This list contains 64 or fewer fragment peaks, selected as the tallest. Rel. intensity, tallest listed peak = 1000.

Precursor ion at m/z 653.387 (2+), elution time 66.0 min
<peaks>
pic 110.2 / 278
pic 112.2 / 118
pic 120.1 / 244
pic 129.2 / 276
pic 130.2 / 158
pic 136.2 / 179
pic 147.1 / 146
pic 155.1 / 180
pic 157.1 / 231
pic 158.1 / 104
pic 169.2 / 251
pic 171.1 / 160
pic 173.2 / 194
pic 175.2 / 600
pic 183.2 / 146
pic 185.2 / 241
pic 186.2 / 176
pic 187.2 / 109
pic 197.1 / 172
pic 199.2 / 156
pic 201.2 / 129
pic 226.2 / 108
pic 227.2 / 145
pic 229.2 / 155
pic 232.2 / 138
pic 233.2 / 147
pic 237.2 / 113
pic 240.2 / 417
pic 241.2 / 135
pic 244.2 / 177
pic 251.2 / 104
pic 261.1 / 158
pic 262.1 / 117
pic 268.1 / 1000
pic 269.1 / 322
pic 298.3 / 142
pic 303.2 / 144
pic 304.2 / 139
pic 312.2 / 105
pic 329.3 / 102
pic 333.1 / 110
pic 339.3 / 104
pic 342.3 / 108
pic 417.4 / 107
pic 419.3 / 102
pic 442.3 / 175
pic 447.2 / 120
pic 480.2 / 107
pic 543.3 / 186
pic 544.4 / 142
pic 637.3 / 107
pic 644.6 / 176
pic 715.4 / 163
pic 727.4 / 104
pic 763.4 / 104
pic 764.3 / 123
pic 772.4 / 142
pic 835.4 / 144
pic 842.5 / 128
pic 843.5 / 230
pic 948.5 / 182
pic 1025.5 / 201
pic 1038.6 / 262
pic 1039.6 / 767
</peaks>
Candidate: [-17.0265]-QRPVAVEALLAR
Certainty: confident
Molecular formula: C58H100N18O16; Theoretical neutral mass: 1304.7565 Da; Intensity explained: 30%; Backbone bonds with an ion: 5 of 11; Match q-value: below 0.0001; Order not shown by the fragments: P3-V4, A5-E7, A8-A11
What each peak is:
112.2: b1
157.1: y1-H2O
175.2: y1
229.2: y2-NH3
240.2: a2
251.2: b2-NH3
268.1: b2
342.3: y3-NH3
447.2: b4-NH3
543.3: y5
644.6: parent-H2O²⁺
763.4: b7
842.5: y8
1038.6: y10

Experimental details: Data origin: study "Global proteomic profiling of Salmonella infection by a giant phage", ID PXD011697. Source organism: Salmonella phage SPN3US. Sample details: material: cells; medium: M9CA medium with glucose. Proteins were cut into peptides with trypsin. Spectrometer: Orbitrap Fusion Lumos. Expect fragment mass errors of up to 0.5 m/z.